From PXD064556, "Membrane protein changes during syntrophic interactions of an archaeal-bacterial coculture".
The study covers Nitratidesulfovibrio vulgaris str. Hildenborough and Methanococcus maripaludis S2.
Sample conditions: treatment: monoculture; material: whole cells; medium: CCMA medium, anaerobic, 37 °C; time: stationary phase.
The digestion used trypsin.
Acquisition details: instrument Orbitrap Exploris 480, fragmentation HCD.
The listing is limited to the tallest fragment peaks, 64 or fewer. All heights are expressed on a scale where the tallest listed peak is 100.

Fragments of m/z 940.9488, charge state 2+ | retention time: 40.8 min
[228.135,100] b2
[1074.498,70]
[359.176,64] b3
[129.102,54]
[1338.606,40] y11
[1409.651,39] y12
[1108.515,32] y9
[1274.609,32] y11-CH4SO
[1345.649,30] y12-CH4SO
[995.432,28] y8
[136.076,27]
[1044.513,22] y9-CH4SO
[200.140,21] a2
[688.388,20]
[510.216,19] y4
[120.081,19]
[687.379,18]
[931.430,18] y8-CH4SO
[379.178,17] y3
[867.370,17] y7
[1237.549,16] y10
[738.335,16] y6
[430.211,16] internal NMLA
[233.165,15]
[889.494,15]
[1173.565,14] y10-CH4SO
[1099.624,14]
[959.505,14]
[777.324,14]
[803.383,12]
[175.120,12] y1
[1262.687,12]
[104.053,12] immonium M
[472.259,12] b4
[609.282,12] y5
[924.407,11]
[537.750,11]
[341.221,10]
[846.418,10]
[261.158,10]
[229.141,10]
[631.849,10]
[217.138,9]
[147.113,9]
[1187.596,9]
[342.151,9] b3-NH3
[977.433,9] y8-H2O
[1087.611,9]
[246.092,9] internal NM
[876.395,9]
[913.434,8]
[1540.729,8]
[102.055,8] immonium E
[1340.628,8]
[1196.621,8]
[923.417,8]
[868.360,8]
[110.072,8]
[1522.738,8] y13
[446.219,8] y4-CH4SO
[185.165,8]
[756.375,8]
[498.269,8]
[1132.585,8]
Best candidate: LNMLATELQEEVMGM[Oxidation]R
Posterior probability: 95%
Could also be: none
Mods: oxidation on M15 | Chemical formula: C77H133N21O27S3 | Error: -0.6 ppm | Cleavages seen: 13 of 15 | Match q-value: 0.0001 | Observed mass: 1879.883 Da | Order not shown by the fragments: L1-N2, G14-M15